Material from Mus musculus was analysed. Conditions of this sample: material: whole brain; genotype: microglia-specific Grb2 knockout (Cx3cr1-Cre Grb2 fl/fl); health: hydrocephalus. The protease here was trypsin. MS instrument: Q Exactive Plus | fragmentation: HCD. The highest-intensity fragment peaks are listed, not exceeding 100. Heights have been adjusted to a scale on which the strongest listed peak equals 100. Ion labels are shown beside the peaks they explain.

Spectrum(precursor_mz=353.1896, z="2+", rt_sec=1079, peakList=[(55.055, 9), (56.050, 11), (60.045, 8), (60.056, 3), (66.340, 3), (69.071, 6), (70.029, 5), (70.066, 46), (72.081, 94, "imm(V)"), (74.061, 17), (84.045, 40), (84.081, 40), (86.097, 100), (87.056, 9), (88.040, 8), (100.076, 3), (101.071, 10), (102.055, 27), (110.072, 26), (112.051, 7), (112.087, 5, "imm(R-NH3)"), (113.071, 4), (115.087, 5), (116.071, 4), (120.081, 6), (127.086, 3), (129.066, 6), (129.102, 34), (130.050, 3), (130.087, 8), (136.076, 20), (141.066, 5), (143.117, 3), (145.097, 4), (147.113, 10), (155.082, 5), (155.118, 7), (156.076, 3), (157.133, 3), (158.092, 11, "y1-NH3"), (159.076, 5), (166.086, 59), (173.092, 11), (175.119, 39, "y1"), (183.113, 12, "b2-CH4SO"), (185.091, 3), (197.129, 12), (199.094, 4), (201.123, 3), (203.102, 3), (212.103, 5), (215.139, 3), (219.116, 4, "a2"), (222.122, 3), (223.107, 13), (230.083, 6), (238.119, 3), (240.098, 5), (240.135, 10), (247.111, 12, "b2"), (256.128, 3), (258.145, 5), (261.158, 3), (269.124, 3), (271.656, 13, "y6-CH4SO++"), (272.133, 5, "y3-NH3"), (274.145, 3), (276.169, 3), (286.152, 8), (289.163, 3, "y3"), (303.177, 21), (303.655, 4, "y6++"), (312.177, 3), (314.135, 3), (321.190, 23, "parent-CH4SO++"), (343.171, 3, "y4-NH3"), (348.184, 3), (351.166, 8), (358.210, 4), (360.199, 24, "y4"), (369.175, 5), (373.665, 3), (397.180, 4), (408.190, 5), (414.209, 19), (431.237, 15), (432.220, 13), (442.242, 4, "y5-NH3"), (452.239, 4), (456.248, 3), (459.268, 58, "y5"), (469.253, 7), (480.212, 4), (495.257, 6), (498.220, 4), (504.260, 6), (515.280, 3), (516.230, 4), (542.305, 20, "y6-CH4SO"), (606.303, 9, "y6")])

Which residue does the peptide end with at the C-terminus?
R (arginine).

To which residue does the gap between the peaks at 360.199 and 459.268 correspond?
The two peaks differ by 99.069; this matches valine (V), residue mass 99.068.

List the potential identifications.
VM(ox)VAGGR
Est. probability: 99%